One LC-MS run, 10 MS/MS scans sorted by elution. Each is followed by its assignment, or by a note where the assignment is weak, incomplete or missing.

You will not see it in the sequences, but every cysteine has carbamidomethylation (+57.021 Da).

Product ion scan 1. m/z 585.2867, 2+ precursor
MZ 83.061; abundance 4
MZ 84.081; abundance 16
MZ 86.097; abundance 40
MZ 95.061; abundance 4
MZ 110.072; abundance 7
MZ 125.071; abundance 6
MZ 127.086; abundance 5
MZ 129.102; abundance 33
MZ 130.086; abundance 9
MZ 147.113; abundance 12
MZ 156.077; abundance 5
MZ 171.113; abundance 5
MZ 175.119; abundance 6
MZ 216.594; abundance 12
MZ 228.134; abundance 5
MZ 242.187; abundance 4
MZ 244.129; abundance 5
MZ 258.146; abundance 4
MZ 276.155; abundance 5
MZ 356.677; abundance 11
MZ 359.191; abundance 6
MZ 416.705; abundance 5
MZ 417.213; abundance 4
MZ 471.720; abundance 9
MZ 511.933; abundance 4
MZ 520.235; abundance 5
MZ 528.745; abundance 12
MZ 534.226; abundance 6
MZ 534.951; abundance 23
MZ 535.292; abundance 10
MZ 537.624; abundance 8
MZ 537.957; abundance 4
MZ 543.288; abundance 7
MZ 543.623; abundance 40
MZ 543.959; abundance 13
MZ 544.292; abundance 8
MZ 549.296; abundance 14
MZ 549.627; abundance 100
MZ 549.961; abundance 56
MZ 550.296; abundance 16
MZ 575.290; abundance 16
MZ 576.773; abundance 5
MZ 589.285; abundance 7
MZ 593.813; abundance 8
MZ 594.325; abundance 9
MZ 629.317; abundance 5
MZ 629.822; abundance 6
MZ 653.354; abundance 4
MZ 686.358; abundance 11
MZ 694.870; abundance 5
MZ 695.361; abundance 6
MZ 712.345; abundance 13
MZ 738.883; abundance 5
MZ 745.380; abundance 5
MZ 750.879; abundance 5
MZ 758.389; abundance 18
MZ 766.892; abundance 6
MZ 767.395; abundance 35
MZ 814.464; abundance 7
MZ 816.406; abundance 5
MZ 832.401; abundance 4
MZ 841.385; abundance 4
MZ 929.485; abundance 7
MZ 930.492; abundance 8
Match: INTEHGGSQAR (confidence 90%)
Explained peaks: [(175.119, "y1"), (575.290, "y6"), (712.345, "y7"), (356.677, "y7 2+"), (841.385, "y8"), (471.720, "y9 2+"), (528.745, "y10 2+"), (228.134, "b2"), (520.235, "y10-NH3 2+"), (576.773, "precursor-NH3 2+"), (86.097, "immonium L/I"), (110.072, "immonium H")]

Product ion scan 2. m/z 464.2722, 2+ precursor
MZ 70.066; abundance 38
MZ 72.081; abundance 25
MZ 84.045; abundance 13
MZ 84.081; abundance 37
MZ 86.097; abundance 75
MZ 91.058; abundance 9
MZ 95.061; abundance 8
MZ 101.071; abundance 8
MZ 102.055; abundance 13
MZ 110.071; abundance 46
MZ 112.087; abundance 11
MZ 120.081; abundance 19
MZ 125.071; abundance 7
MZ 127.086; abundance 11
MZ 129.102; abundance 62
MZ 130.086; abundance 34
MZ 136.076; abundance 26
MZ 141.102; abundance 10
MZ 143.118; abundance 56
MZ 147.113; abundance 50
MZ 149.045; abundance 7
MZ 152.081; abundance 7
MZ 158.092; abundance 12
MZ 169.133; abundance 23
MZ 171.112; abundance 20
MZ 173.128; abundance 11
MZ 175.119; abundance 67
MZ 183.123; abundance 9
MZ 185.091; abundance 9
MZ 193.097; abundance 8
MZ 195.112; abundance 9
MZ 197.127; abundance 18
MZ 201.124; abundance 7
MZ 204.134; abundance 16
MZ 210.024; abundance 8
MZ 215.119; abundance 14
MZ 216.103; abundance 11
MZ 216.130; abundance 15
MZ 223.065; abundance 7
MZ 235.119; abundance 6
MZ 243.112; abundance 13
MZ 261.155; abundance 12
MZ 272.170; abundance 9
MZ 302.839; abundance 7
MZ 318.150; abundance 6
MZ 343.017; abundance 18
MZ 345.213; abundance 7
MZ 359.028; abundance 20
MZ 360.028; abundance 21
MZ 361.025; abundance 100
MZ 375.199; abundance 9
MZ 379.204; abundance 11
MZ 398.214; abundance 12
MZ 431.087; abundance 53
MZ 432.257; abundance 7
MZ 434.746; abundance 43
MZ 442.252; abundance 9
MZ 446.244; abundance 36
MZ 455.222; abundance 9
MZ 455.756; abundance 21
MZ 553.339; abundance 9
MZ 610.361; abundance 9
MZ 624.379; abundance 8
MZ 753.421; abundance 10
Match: no confident match

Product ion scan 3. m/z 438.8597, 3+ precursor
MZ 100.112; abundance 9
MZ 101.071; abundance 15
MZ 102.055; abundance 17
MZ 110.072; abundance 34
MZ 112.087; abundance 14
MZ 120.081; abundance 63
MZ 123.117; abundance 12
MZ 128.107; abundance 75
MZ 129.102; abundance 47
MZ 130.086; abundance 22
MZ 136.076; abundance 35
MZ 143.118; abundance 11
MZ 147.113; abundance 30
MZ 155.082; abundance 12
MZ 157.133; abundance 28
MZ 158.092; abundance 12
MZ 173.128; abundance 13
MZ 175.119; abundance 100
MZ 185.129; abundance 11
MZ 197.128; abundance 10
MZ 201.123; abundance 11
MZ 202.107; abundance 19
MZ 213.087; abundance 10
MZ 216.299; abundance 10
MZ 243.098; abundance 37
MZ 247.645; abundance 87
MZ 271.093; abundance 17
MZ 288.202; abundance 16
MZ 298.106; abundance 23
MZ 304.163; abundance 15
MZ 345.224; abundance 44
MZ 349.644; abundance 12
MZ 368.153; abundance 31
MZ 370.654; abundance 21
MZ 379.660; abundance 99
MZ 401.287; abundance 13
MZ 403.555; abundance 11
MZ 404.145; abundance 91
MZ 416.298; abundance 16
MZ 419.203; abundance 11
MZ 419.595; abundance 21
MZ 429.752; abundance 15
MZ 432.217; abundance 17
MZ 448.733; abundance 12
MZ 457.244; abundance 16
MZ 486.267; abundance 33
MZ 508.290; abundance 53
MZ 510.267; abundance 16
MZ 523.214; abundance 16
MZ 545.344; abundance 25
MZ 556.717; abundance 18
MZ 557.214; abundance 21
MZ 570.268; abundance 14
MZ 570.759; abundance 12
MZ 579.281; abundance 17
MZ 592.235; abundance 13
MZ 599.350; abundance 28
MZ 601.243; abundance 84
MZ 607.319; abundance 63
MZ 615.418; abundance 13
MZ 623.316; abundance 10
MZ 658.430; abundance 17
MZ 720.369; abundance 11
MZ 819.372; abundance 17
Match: LAQEDPDYGLR and a calcium ion in place of two protons (+37.947 Da), position not fixed by the fragments (confidence 90%)
Explained peaks: [(175.119, "y1"), (288.202, "y2"), (345.224, "y3"), (508.290, "y4"), (623.316, "y5"), (720.369, "y6"), (601.243, "y10 2+"), (185.129, "b2"), (158.092, "y1-NH3"), (556.717, "y9-H2O 2+"), (557.214, "y9-NH3 2+"), (592.235, "y10-H2O 2+"), (157.133, "a2"), (101.071, "immonium Q"), (102.055, "immonium E"), (112.087, "immonium R-NH3"), (136.076, "immonium Y")]

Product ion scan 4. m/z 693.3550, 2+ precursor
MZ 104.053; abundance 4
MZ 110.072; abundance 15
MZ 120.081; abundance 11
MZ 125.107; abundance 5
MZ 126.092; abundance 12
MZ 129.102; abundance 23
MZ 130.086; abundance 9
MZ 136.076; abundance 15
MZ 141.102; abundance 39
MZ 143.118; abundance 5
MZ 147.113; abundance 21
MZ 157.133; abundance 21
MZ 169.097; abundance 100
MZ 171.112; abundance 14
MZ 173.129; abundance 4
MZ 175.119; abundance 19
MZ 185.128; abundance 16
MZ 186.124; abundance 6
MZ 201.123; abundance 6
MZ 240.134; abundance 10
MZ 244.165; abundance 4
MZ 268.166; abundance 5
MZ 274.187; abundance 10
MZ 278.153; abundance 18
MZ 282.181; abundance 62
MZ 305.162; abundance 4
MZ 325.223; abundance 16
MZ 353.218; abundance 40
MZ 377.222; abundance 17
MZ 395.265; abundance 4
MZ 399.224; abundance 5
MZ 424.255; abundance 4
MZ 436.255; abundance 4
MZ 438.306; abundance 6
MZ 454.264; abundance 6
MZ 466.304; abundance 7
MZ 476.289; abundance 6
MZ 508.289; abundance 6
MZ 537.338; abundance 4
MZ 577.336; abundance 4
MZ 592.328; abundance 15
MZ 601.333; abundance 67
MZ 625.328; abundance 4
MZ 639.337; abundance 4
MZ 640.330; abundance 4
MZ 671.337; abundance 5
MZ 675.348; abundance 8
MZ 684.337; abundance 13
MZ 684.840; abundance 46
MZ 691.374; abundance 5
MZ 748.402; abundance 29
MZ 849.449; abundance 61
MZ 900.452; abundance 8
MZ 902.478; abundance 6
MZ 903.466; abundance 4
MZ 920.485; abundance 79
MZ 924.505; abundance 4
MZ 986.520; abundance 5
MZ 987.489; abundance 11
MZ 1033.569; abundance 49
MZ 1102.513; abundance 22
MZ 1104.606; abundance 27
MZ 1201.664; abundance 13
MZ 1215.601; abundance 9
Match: [+42.0106]-KLDSGGFYITSR (confidence 70%)
Explained peaks: [(175.119, "y1"), (476.289, "y4"), (900.452, "y8"), (987.489, "y9"), (1102.513, "y10"), (1215.601, "y11"), (171.112, "b1"), (399.224, "b3"), (143.118, "a1"), (684.840, "precursor-NH3 2+"), (120.081, "immonium F"), (136.076, "immonium Y")]

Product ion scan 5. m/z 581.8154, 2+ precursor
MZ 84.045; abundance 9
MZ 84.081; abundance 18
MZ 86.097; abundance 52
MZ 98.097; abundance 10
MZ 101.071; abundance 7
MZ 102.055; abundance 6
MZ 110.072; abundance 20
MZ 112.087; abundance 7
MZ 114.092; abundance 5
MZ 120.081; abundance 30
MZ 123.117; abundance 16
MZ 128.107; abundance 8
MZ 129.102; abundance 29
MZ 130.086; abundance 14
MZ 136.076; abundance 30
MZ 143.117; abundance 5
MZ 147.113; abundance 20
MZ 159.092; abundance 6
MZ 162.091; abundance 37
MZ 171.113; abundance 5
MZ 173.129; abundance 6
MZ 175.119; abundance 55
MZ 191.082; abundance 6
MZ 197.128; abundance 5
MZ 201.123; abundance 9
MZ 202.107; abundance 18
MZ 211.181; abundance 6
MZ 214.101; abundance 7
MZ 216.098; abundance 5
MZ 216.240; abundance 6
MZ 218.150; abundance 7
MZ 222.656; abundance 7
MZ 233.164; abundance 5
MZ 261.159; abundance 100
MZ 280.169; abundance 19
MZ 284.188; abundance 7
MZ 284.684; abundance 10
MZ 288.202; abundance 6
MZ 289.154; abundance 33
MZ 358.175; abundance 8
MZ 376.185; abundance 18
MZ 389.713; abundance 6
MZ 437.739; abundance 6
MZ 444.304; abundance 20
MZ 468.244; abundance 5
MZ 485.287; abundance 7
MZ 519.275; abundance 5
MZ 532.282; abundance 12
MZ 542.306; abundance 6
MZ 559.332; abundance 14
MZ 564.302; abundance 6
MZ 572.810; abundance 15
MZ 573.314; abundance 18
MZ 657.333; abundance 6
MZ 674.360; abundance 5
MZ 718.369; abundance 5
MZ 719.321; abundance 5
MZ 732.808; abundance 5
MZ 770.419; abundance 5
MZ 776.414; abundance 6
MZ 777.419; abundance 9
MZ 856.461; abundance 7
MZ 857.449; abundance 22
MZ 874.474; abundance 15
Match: [+26.0157]-VYSLDDIRR (confidence 80%)
Explained peaks: [(175.119, "y1"), (444.304, "y3"), (559.332, "y4"), (280.169, "y4 2+"), (674.360, "y5"), (874.474, "y7"), (437.739, "y7 2+"), (519.275, "y8 2+"), (289.154, "b2"), (376.185, "b3"), (719.321, "b6"), (542.306, "y4-NH3"), (657.333, "y5-NH3"), (770.419, "y6-NH3"), (856.461, "y7-H2O"), (857.449, "y7-NH3"), (358.175, "b3-H2O"), (98.097, "a1"), (261.159, "a2"), (572.810, "precursor-H2O 2+"), (173.129, "internal SL-CO"), (201.123, "internal SL"), (86.097, "immonium L/I"), (112.087, "immonium R-NH3"), (136.076, "immonium Y"), (573.314, "precursor-H2O 2+ iso1")]

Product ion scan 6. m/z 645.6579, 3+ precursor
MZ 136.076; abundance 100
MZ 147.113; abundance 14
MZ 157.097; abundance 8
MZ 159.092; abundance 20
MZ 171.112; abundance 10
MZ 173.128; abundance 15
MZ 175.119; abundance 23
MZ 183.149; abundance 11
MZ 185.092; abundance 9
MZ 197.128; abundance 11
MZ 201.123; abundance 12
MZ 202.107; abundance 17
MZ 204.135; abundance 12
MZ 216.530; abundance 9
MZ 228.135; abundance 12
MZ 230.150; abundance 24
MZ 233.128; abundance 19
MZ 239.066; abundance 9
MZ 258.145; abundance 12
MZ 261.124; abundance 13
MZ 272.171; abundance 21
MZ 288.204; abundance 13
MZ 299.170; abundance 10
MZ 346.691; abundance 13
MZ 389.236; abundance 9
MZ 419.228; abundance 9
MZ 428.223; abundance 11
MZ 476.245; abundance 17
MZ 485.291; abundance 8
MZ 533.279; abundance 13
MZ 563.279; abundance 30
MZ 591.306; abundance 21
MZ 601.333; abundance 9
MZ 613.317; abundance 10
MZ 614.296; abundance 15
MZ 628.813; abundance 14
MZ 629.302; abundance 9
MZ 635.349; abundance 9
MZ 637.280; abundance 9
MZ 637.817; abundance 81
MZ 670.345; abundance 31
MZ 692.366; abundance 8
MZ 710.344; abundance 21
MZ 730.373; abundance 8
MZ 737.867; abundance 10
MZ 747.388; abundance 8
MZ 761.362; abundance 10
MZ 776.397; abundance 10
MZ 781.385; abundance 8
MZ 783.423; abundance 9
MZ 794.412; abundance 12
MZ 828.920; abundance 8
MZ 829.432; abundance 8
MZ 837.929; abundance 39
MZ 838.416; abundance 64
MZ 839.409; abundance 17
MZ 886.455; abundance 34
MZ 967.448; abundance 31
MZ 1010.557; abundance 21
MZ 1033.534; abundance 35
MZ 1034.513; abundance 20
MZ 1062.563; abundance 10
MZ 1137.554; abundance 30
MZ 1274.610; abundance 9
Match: no reliable match

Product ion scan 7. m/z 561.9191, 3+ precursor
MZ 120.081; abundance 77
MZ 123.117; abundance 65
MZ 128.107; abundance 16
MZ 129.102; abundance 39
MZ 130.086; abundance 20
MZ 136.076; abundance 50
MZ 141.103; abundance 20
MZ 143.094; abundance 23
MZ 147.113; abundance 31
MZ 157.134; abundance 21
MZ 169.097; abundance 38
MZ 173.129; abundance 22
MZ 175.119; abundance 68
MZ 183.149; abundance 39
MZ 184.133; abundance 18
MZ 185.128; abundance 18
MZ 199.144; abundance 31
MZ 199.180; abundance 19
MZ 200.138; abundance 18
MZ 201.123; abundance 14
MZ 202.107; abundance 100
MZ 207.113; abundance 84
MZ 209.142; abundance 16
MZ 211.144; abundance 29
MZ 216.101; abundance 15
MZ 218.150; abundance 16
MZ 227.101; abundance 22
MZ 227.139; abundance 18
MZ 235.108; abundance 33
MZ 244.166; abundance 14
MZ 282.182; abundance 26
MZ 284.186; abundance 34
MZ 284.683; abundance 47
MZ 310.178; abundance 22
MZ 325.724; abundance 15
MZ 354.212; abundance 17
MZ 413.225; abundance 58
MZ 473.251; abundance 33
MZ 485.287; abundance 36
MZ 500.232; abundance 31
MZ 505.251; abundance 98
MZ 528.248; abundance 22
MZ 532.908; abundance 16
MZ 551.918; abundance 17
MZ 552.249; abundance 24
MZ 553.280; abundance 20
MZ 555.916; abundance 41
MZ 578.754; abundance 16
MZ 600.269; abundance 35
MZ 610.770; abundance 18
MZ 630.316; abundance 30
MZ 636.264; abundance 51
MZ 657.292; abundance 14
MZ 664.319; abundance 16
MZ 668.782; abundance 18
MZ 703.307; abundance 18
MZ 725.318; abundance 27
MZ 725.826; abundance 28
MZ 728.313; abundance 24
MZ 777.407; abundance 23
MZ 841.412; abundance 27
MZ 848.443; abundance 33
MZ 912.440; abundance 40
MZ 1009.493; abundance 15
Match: SFLIWVNEEDHTR with a calcium ion in place of two protons (+37.947 Da); the site is not settled (confidence 90%)
Explained peaks: [(175.119, "y1"), (413.225, "y3"), (207.113, "y3 2+"), (528.248, "y4"), (657.292, "y5"), (668.782, "y10 2+"), (725.318, "y11 2+"), (532.908, "y12 3+"), (235.108, "b2"), (555.916, "precursor-H2O 3+"), (120.081, "immonium F"), (725.826, "y11 2+ iso1")]

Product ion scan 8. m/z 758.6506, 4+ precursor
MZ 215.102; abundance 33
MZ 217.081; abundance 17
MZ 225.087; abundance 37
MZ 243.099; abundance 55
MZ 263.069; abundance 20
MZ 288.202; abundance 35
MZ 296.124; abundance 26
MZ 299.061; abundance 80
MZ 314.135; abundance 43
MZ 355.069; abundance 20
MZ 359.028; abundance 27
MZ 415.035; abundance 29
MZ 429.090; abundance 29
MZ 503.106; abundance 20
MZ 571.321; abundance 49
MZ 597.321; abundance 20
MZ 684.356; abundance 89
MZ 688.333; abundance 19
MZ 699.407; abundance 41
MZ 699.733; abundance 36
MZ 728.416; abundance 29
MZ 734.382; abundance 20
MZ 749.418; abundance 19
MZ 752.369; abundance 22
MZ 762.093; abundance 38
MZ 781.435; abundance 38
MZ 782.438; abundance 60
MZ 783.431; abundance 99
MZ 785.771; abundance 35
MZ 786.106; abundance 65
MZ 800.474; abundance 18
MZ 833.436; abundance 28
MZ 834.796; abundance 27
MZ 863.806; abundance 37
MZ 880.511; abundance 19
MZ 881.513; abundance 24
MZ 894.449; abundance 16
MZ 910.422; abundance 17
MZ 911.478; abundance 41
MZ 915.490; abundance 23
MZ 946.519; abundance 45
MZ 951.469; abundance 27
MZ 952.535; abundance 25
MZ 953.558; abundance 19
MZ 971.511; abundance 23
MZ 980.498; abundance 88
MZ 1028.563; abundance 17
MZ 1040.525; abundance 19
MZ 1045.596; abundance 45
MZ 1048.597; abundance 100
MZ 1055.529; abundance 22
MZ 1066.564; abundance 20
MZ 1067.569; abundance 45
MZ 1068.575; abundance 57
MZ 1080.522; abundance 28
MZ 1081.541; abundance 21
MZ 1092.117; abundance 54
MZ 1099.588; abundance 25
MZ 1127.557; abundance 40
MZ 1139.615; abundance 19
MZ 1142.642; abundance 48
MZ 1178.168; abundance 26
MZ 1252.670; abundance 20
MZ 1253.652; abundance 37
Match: [+42.0106]-EAAESFATSPLSYRPVAIALDTKGPEIR (confidence 75%)
Explained peaks: [(288.202, "y2"), (571.321, "y5"), (699.407, "y6"), (800.474, "y7"), (915.490, "y8"), (1028.563, "y9"), (1048.597, "y19 2+"), (1092.117, "y20 2+"), (728.416, "y20 3+"), (1142.642, "y21 2+"), (762.093, "y21 3+"), (1178.168, "y22 2+"), (785.771, "y22 3+"), (834.796, "y23 3+"), (863.806, "y24 3+"), (243.099, "b2"), (314.135, "b3"), (782.438, "y7-H2O"), (783.431, "y7-NH3"), (225.087, "b2-H2O"), (296.124, "b3-H2O"), (215.102, "a2"), (217.081, "internal ES"), (786.106, "y22 3+ iso1")]

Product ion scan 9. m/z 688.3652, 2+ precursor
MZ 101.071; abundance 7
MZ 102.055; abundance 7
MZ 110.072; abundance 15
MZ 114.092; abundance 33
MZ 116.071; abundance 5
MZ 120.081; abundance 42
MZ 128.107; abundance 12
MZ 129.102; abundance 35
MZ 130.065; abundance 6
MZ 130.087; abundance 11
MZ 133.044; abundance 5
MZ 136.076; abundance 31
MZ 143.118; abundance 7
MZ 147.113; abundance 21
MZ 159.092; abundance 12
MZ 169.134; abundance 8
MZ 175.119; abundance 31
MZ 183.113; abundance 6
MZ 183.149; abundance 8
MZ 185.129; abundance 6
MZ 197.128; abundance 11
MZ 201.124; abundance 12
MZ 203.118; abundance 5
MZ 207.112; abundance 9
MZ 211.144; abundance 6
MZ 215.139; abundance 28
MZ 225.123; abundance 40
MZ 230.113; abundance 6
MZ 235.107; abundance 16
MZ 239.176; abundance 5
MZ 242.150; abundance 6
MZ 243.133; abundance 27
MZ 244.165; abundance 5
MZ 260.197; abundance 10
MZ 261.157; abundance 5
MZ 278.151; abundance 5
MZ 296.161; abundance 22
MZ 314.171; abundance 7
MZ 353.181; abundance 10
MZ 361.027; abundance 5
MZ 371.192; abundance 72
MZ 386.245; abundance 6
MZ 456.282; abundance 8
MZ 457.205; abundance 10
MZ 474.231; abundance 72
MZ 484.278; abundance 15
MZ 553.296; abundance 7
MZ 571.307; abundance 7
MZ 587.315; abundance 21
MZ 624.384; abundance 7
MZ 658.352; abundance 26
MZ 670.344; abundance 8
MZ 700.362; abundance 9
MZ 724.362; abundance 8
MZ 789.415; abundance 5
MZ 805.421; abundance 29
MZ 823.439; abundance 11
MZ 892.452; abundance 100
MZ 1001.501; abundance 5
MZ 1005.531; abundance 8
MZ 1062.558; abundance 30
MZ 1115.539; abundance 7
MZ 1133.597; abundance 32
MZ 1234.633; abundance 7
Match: [+42.0106]-VTAGISFAIPSDR (confidence 90%)
Explained peaks: [(175.119, "y1"), (474.231, "y4"), (587.315, "y5"), (658.352, "y6"), (805.421, "y7"), (892.452, "y8"), (1005.531, "y9"), (1062.558, "y10"), (1133.597, "y11"), (1234.633, "y12"), (243.133, "b2"), (314.171, "b3"), (371.192, "b4"), (484.278, "b5"), (571.307, "b6"), (789.415, "b8"), (457.205, "y4-NH3"), (225.123, "b2-H2O"), (296.161, "b3-H2O"), (353.181, "b4-H2O"), (553.296, "b6-H2O"), (700.362, "b7-H2O"), (114.092, "a1"), (215.139, "a2"), (456.282, "a5"), (183.113, "internal IS-H2O"), (183.149, "internal IP-CO"), (185.129, "internal AI"), (201.124, "internal IS"), (207.112, "internal SF-CO"), (211.144, "internal IP"), (230.113, "internal TAG"), (235.107, "internal SF"), (242.150, "internal AGI"), (120.081, "immonium F")]

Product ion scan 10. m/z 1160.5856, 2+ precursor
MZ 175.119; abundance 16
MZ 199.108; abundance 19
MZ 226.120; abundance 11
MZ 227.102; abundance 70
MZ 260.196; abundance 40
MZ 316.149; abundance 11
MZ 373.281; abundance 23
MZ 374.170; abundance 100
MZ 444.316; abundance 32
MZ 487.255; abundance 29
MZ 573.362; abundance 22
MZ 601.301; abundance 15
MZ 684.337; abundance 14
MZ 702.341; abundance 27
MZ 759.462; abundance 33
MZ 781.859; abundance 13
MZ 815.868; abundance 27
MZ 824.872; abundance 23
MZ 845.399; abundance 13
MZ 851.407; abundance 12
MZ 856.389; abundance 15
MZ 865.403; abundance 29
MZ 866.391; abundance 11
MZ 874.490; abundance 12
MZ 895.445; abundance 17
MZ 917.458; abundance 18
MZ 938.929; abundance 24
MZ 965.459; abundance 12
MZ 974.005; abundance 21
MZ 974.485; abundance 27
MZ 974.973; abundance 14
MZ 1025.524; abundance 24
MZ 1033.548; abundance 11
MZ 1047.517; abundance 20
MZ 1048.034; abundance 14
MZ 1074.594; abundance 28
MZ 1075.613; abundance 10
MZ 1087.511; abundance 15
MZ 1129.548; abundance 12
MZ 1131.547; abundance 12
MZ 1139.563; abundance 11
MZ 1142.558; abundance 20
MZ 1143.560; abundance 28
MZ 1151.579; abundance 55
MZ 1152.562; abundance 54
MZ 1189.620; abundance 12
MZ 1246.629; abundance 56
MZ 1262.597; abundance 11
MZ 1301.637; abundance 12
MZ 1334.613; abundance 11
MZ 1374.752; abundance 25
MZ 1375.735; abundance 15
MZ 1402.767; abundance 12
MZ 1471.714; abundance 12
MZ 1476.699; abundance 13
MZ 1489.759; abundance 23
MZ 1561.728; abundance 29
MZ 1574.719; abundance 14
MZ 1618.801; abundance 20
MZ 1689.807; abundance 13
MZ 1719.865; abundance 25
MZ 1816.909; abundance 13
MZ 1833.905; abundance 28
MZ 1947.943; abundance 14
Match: [+26.0157]-EAFLNTEDKGDSLDSVEALIK (confidence 90%)
Explained peaks: [(260.196, "y2"), (373.281, "y3"), (444.316, "y4"), (573.362, "y5"), (759.462, "y7"), (874.490, "y8"), (1074.594, "y10"), (1189.620, "y11"), (1246.629, "y12"), (1374.752, "y13"), (1489.759, "y14"), (1618.801, "y15"), (1719.865, "y16"), (1833.905, "y17"), (917.458, "y17 2+"), (974.005, "y18 2+"), (1047.517, "y19 2+"), (227.102, "b2"), (374.170, "b3"), (487.255, "b4"), (601.301, "b5"), (702.341, "b6"), (1131.547, "b10"), (1561.728, "b14"), (824.872, "b15 2+"), (938.929, "b17 2+"), (1087.511, "b20 2+"), (1816.909, "y17-NH3"), (684.337, "b6-H2O"), (815.868, "b15-H2O 2+"), (865.403, "b16-H2O 2+"), (199.108, "a2"), (1151.579, "precursor-H2O 2+"), (316.149, "internal DSL")]

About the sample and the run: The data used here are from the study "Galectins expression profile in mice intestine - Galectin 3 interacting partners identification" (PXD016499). Biological source: Mus musculus. Jejunum enterocyte lysates (Triton X-100/NP40); lactose-agarose pull-down with on-bead trypsin/LysC digestion, or Gal3-His Ni-NTA pull-down, SDS-PAGE band, in-gel digestion, StageTip desalting; nanoLC-MS/MS on Q Exactive HF-X or Orbitrap Fusion. Sample details: strain: C57BL/6; material: jejunum enterocytes. Enzymatic digestion was performed using trypsin. Peptide fragmentation: HCD.